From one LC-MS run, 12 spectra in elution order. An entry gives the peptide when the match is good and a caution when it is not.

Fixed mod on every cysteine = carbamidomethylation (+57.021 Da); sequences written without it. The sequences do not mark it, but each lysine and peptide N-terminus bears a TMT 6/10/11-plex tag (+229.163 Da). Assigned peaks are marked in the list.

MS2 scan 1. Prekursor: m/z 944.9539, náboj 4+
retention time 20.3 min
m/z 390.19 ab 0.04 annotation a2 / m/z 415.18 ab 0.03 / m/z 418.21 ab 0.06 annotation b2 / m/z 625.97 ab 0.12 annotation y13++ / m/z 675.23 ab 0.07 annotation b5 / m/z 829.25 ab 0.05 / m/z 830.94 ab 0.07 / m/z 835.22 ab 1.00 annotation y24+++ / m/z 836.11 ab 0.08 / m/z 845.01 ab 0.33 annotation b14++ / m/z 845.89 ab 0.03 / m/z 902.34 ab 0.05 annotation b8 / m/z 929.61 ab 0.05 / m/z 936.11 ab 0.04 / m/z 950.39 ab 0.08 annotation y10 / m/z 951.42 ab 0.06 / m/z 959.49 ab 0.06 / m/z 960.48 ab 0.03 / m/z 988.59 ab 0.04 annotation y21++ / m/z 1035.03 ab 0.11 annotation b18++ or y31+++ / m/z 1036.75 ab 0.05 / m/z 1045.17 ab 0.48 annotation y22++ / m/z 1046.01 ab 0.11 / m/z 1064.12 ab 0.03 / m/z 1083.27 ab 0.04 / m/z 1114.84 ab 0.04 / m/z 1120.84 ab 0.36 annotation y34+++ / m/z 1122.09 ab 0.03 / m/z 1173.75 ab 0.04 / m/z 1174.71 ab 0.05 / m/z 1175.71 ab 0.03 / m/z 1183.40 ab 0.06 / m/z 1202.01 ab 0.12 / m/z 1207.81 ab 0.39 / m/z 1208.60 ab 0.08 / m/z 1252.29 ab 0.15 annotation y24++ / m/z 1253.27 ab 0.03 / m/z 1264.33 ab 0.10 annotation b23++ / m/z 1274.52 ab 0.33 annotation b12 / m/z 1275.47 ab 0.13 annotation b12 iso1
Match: GMP(ox)GSP(ox)GGP(ox)GSDGKP(ox)GP(ox)PGSQGESGRP(ox)GP(ox)PGPSGPR
Confidence in the match: 0.25
Alternative assignments: GM(ox)PGSP(ox)GGP(ox)GSDGKP(ox)GPP(ox)GSQGESGRP(ox)GP(ox)PGPSGPR [0.05]; GM(ox)PGSP(ox)GGP(ox)GSDGKP(ox)GP(ox)PGSQGESGRP(ox)GPP(ox)GPSGPR [0.05]; none of these [0.65]
Same sequence; the site is what is uncertain.

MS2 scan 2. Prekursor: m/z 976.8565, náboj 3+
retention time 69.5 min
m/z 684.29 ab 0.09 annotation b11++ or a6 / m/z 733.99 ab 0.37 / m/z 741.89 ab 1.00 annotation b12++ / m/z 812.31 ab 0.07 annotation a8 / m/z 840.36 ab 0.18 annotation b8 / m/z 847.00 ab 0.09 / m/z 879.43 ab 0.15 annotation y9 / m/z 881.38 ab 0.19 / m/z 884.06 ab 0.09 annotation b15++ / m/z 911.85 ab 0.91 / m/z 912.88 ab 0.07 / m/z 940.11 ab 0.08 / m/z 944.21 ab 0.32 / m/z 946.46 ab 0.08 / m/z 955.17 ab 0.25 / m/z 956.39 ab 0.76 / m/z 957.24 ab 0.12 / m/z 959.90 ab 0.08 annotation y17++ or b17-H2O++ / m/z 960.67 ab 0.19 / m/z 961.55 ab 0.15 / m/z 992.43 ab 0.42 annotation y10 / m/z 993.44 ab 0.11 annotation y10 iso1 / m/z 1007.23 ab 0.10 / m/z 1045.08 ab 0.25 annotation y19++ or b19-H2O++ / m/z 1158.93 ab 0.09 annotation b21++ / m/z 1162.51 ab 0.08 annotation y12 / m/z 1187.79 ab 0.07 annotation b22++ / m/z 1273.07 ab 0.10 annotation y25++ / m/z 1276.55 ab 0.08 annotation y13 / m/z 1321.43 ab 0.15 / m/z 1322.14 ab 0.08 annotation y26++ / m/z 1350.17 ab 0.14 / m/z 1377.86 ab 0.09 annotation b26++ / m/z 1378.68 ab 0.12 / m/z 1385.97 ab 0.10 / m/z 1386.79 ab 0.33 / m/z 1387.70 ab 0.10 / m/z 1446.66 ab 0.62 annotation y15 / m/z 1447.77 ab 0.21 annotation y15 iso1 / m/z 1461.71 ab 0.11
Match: GPP(ox)GSAGAP(ox)GKDGLNGLP(ox)GPIGPP(ox)GP(ox)R
Confidence in the match: 0.25
Alternative assignments: GPP(ox)GSAGAP(ox)GKDGLNGLP(ox)GPIGP(ox)P(ox)GPR [0.25]; GPP(ox)GSAGAP(ox)GKDGLNGLP(ox)GP(ox)IGPP(ox)GPR [0.15]; none of these [0.35]
Same sequence; the site is what is uncertain.

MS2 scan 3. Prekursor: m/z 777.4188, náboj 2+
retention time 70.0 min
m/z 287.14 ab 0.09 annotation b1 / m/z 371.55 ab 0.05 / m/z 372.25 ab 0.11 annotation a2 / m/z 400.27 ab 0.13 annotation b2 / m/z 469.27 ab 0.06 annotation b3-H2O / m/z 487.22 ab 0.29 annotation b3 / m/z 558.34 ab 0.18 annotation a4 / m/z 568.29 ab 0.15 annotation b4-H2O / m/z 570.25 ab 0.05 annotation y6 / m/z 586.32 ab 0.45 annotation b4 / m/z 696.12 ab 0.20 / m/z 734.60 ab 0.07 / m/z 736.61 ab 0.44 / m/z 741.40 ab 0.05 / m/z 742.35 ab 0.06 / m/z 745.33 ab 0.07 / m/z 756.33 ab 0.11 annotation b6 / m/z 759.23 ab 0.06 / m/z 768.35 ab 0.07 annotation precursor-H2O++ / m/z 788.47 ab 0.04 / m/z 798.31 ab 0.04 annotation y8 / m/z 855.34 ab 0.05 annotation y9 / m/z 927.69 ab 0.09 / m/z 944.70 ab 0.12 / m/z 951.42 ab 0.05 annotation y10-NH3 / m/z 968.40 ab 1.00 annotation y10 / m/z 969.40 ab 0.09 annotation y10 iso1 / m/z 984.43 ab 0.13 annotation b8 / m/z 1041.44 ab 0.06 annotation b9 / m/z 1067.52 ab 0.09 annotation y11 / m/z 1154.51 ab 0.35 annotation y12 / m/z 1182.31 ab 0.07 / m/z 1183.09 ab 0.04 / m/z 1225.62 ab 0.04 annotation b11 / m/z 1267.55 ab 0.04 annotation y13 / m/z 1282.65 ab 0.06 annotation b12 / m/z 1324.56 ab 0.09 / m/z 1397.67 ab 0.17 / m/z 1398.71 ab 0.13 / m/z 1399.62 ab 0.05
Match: GISVP(ox)GPMGPSGPR
Confidence in the match: 0.99
Precursor error: -0.3 ppm; Backbone bonds with an ion: 10 of 13; From protein: Collagen alpha-1(I) chain (COL1A1, P02452); Location: 174-187

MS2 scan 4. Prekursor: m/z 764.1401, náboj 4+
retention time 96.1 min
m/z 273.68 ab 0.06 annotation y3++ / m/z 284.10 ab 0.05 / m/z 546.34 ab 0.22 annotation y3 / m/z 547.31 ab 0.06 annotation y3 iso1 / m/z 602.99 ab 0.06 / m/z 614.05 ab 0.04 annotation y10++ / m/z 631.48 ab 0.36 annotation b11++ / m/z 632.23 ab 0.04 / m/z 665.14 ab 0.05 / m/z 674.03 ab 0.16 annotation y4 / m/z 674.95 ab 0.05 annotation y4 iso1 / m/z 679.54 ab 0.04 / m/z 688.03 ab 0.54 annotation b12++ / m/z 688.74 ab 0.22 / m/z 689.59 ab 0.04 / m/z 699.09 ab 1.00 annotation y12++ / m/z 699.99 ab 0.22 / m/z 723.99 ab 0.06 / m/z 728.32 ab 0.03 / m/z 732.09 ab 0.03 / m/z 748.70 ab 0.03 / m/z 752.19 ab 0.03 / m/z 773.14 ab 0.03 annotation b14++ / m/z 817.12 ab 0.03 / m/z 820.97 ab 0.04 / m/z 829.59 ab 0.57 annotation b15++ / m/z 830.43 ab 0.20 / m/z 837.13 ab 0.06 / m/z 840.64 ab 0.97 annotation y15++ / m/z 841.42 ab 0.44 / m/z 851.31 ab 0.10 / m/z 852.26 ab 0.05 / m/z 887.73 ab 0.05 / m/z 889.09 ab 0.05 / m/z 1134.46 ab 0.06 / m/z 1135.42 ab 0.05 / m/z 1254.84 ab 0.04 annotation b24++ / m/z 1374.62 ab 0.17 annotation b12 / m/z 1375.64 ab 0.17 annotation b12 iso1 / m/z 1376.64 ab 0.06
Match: MGATGPM(ox)GQQGIP(ox)GIP(ox)GPP(ox)GPMGQP(ox)GK
Confidence in the match: 0.25
Alternative assignments: none of these [0.75]

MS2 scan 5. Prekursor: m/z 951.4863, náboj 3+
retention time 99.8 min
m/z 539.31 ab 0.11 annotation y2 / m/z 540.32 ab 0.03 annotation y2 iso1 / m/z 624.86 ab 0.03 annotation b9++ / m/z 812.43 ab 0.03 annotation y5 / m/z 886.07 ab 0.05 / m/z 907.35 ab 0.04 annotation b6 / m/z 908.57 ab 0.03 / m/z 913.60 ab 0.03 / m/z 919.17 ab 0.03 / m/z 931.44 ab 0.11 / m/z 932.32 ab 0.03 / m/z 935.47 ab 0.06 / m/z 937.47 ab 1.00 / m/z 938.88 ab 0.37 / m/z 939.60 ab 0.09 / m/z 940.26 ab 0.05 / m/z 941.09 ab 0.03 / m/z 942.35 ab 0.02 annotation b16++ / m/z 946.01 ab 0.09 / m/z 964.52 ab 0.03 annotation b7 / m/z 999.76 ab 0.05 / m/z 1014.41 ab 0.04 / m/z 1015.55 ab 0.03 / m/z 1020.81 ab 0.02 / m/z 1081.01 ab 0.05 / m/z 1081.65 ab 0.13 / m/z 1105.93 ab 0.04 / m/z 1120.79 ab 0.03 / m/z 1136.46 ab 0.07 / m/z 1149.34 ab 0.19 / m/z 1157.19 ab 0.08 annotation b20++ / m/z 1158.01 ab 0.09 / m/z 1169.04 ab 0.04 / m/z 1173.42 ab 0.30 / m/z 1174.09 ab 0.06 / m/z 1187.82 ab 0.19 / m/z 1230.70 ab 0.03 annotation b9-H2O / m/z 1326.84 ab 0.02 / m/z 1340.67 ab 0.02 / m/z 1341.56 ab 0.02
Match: FSWGAEGQRPGFGYGGRASDYK with an M+1 precursor
Confidence in the match: 0.75
Alternative assignments: none of these [0.25]

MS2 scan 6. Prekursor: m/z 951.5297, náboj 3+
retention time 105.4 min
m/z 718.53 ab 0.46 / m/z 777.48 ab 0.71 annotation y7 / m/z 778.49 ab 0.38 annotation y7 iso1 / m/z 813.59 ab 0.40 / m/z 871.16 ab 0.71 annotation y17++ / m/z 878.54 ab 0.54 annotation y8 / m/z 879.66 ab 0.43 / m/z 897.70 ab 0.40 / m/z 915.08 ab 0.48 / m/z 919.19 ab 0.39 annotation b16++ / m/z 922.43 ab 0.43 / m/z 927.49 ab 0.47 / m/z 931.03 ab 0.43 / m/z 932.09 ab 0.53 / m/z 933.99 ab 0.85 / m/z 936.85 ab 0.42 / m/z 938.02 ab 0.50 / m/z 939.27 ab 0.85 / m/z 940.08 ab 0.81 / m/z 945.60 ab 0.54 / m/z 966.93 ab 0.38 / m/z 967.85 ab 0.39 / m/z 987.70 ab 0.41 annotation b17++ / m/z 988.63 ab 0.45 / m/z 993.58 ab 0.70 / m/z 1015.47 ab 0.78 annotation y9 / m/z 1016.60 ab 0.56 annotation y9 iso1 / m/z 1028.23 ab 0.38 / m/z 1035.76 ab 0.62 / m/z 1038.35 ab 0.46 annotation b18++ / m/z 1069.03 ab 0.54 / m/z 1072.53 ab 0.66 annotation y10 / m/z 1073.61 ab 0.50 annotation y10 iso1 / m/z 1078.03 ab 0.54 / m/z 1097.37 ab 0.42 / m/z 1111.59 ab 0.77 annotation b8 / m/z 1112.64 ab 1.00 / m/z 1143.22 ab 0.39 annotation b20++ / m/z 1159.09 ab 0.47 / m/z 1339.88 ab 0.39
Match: LLLENNANPNLATTAGHTPLHIAAR with an M+1 precursor
Confidence in the match: 0.40
Alternative assignments: LLLEN(deam)NANPNLATTAGHTPLHIAAR [0.35]; LLLENN(deam)ANPNLATTAGHTPLHIAAR [0.10]; none of these [0.15]
From protein: Ankyrin-1 (ANK1, P16157); Location: 488-512

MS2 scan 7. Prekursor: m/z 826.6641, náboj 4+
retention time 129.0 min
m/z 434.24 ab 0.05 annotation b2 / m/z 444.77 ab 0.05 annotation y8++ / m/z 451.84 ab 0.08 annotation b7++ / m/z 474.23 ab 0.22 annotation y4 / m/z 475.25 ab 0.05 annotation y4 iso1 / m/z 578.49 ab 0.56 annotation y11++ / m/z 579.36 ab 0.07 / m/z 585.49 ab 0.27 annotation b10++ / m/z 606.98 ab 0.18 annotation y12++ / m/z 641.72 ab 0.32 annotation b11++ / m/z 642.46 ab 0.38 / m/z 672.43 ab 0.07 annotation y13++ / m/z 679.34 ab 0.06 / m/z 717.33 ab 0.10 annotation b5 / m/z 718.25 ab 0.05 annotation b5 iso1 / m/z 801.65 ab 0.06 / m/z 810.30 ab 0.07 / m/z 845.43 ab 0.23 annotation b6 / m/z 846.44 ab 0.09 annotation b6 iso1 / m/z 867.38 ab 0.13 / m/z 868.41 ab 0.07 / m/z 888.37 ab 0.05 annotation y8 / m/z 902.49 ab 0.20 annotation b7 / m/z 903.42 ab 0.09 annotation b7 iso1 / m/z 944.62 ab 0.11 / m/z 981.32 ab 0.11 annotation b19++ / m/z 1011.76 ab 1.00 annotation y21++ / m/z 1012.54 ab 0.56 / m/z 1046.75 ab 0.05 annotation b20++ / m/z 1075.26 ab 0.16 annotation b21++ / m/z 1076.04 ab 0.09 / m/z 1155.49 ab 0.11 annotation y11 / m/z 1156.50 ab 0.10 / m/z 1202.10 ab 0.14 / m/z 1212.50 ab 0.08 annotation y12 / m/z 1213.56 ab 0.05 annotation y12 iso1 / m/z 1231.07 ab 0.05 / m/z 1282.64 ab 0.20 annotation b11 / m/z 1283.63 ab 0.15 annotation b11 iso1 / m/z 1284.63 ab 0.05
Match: GFP(ox)GIQGPP(ox)GLP(ox)GPP(ox)GAAVMGPP(ox)GP(ox)PGFP(ox)GER
Confidence in the match: 0.25
Alternative assignments: GFP(ox)GIQGPP(ox)GLP(ox)GPPGAAVM(ox)GPP(ox)GPP(ox)GFP(ox)GER [0.10]; none of these [0.65]
Same sequence; the site is what is uncertain.

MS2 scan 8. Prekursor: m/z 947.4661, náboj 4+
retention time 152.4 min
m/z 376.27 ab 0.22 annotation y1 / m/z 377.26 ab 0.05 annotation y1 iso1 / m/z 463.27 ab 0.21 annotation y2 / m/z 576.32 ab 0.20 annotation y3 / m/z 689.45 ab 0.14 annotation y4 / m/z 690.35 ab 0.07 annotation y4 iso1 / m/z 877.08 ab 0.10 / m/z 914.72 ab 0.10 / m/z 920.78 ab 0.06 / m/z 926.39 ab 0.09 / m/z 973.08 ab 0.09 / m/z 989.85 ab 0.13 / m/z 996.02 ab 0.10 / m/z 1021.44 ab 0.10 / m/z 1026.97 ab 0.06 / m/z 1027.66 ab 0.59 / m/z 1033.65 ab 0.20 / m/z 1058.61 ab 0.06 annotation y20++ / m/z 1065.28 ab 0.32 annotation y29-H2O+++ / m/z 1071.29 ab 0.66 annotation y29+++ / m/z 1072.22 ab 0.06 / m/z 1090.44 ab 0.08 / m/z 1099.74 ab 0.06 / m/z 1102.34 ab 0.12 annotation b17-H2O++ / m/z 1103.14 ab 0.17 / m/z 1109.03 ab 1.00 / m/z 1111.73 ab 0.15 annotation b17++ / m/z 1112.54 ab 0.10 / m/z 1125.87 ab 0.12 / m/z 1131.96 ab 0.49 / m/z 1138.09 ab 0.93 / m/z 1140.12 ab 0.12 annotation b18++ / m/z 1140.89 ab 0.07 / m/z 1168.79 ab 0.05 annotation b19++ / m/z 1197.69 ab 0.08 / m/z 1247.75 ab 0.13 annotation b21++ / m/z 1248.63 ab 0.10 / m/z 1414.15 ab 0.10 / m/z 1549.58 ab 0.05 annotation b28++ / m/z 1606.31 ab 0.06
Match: ESESCDCLQGFQLTHSLGGGTGSGMGTLLISK with an M+1 precursor
Confidence in the match: 0.30
Alternative assignments: ESESCDCLQGFQ(deam)LTHSLGGGTGSGMGTLLISK [0.25]; ESESCDCLQ(deam)GFQLTHSLGGGTGSGMGTLLISK [0.25]; none of these [0.20]

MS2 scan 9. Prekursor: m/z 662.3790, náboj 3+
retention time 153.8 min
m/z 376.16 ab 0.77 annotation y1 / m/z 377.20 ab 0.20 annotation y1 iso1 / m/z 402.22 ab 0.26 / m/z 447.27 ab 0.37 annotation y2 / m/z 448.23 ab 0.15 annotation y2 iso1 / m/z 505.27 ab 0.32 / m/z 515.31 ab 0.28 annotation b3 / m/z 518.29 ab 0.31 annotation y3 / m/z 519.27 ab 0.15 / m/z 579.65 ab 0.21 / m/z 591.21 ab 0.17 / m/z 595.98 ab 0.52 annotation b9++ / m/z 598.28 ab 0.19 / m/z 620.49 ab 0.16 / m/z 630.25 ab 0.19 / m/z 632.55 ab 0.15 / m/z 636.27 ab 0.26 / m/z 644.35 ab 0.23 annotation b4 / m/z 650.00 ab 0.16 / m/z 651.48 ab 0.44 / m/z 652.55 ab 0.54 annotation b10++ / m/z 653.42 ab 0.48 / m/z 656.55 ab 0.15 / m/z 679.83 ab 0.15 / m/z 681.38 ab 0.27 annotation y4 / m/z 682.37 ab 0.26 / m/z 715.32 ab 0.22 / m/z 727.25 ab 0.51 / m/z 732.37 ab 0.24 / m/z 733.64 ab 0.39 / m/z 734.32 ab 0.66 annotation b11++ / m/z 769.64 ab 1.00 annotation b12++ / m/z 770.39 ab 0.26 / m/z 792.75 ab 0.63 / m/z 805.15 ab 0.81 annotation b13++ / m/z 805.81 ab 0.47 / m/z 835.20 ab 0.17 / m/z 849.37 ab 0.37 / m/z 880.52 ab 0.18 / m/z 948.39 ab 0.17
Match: TLAESALQM(ox)LYAAK with an M+1 precursor
Confidence in the match: 0.90
Backbone bonds with an ion: 7 of 13; From protein: Talin-2 (TLN2, Q9Y4G6); Location: 1769-1782

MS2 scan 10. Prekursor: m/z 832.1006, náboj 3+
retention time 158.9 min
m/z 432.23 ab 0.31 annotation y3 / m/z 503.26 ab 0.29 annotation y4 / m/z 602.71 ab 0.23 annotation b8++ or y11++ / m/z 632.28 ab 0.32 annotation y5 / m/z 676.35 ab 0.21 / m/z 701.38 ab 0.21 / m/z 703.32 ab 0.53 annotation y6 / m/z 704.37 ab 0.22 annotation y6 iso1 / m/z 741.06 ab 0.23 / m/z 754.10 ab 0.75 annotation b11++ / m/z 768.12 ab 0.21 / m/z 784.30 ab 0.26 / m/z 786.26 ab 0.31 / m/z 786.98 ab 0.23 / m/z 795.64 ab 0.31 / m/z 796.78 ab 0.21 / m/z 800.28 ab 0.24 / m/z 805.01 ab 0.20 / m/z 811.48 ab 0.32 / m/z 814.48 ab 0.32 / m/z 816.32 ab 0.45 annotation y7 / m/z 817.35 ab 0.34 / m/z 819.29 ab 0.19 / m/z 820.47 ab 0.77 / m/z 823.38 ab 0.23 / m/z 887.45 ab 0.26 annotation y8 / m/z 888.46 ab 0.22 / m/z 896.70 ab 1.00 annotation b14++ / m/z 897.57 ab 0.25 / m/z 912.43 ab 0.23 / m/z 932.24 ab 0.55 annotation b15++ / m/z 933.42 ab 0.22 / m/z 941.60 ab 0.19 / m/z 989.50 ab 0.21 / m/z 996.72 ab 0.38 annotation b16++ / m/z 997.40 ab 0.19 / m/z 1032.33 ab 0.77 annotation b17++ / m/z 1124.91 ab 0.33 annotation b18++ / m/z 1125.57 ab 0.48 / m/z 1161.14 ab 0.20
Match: VQR(cit)AVCM(ox)LSNTTAIAEAWAR
Confidence in the match: 0.60
Alternative assignments: VQ(deam)RAVCM(ox)LSNTTAIAEAWAR [0.20]; VQRAVCM(ox)LSN(deam)TTAIAEAWAR [0.05]; none of these [0.15]
Same sequence; the site is what is uncertain.

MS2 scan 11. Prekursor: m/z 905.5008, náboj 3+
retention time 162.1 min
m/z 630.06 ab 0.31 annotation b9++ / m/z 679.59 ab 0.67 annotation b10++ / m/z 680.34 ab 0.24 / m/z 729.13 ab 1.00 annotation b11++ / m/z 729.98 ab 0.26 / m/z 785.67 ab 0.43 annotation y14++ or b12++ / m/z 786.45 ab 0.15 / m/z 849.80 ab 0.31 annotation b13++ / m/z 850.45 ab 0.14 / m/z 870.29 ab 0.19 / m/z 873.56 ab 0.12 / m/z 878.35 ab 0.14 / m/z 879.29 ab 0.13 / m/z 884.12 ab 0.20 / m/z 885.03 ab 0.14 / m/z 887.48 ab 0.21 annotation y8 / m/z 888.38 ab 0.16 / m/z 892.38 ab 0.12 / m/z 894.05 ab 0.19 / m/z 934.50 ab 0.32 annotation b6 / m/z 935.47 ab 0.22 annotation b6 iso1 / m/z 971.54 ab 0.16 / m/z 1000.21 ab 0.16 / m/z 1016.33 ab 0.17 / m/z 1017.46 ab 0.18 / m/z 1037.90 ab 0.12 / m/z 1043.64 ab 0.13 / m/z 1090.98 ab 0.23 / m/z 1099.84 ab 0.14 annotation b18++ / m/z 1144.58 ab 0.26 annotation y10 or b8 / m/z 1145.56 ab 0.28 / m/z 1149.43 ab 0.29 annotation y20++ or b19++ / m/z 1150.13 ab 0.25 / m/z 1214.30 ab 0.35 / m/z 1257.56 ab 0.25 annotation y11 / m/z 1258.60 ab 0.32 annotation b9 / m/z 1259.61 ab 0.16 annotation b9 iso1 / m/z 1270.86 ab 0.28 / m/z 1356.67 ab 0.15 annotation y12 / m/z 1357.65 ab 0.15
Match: SVYAHFPINVVIQENGSLVEIR with an M+1 precursor
Confidence in the match: 0.60
Alternative assignments: SVYAHFPIN(deam)VVIQENGSLVEIR [0.25]; none of these [0.15]
From protein: Large ribosomal subunit protein uL6 (RPL9, P32969); Location: 94-115

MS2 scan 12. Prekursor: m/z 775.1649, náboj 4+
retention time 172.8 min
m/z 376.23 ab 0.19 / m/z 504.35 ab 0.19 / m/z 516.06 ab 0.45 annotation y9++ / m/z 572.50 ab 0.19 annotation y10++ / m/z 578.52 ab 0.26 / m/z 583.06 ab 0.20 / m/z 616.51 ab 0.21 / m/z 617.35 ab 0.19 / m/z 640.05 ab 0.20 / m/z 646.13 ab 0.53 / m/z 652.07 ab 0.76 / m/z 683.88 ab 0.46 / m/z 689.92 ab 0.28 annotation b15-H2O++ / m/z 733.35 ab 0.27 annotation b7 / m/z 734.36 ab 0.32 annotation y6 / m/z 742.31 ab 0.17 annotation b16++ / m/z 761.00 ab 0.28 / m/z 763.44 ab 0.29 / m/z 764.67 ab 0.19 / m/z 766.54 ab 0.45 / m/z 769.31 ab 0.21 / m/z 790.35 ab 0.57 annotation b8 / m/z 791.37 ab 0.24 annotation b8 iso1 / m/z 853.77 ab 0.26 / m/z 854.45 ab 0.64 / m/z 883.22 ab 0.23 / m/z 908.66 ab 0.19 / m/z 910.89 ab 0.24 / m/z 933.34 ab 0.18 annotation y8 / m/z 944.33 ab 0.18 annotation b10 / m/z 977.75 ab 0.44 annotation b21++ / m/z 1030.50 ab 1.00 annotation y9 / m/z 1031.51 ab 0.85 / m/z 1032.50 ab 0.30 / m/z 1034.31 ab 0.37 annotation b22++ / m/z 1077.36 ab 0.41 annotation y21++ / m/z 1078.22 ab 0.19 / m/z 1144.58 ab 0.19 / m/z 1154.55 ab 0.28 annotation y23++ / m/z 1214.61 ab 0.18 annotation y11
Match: GGGGFGAGPGPGGLQSGQTIALPAQGLIEFR with an M+1 precursor
Confidence in the match: 0.75
Alternative assignments: GGGGFGAGPGPGGLQSGQ(deam)TIALPAQGLIEFR [0.05]; none of these [0.20]
Either deamidation, or the instrument picked a heavier isotope.
From protein: Transcriptional regulator protein Pur-beta (PURB, Q96QR8); Location: 153-183

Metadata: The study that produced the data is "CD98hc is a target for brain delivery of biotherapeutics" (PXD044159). The biological source of the sample is Homo sapiens. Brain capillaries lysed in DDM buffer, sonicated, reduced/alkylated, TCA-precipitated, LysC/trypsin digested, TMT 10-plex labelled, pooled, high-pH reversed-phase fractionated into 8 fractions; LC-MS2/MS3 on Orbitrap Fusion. Cleaved with trypsin. MS2 spectra: CID, acquired on Orbitrap Fusion. Fragment tolerance: 0.5 m/z.